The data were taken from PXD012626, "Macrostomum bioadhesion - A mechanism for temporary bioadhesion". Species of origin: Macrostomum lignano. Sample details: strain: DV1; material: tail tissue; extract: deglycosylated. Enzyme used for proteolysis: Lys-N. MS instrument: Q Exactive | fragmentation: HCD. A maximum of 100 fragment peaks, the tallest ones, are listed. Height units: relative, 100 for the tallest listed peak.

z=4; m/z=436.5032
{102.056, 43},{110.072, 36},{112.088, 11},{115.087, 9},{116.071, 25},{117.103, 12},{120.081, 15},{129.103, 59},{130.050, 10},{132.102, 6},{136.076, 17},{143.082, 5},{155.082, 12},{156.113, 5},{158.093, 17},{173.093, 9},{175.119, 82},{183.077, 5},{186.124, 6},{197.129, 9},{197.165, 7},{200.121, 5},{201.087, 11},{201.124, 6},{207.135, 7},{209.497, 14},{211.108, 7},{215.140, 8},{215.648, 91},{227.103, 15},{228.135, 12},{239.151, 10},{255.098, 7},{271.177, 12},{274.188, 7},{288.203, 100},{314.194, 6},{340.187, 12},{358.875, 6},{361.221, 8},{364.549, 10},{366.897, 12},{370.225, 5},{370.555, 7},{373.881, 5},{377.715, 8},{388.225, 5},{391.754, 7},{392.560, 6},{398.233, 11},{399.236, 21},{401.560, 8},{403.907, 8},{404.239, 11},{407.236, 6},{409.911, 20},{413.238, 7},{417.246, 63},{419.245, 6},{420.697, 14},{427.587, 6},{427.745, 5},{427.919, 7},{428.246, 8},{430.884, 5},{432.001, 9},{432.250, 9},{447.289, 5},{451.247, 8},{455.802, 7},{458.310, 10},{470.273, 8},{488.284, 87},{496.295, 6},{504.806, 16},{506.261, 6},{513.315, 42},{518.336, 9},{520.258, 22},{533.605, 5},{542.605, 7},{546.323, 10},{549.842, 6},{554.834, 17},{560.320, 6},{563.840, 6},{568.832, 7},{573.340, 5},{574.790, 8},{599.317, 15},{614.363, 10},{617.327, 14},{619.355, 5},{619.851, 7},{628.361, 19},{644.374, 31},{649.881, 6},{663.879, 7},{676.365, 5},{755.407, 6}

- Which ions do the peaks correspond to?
  y1 +R	175.119
y2 +L	288.203
y3 +E	417.246
y4 +A	488.284
y5 +E	617.327
b4	513.315
b6++ +RL	391.754
b7++ +K	455.802
b9++ +DT	563.840
b10++ +E	628.361
b10+++	419.245
b11++ +A	663.879
y1-NH3	158.093
y2-NH3	271.177
y3-H2O	399.236
y3-H2O++	200.121
y4-H2O	470.273
y5-H2O	599.317
b7-NH3++	447.289
b8-NH3++	504.806
b9-H2O++	554.834
b10-H2O++	619.355
b10-NH3++	619.851
parent-H2O++++	432.001
parent-NH3++++	432.250
EA-CO internal	173.093
EA-H2O internal	183.077
EA internal	201.087
imm E	102.056
imm R-NH3	112.088

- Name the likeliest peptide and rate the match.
  #1 KLRDRLKDTEAELR - confident

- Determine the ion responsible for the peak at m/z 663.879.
  The identity of the m/z 663.879 peak is b11++: the first 11 residues (KLRDRLKDTEA), charge 2+.